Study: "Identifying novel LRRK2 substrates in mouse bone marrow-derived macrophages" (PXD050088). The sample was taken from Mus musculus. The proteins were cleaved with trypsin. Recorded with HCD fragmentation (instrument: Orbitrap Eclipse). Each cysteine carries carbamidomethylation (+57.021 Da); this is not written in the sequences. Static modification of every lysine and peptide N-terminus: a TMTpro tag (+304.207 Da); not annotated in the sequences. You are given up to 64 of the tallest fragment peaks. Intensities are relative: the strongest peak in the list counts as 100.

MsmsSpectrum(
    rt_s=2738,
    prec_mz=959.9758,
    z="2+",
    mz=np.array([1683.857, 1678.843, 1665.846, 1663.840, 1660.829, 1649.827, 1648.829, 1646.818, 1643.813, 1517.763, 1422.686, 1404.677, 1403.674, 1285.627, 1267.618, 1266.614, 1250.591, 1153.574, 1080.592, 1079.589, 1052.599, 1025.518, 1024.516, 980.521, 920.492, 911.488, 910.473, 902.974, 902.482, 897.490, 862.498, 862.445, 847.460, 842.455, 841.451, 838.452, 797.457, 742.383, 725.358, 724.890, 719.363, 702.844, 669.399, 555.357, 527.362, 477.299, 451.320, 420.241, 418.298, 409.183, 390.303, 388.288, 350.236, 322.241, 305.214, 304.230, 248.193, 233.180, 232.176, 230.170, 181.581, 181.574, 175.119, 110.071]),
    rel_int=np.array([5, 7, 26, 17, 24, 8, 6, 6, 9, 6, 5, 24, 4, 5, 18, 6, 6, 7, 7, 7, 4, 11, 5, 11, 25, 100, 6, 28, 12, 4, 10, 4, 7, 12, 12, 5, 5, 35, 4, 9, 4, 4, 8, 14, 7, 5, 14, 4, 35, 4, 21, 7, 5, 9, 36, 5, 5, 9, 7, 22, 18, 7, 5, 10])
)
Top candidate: LHNQNS[Phospho]VPRDGLGQ 0.99
Mods: phosphorylation on S6
Theoretical neutral mass: 1917.9383 Da
Intensity explained: 32%
Cleavages seen: 6 of 13
From protein: Golgin subfamily A member 3 (Golga3, P55937)
Residues: 1474-1487
Matched peaks:
tag ion 305.214
b1 418.298
y7 742.383
a1 390.303
b2 555.357
y8 13C 842.455
y8 841.451
b6-H3PO4 980.521
imm. H 110.071
b3 669.399
b7-H3PO4 13C 1080.592
a2 527.362
b7-H3PO4 1079.589
y12-H3PO4 1266.614
y9-H3PO4 910.473
y10-H3PO4 1024.516
b4 797.457
y13-H3PO4 1403.674
y7-NH3 725.358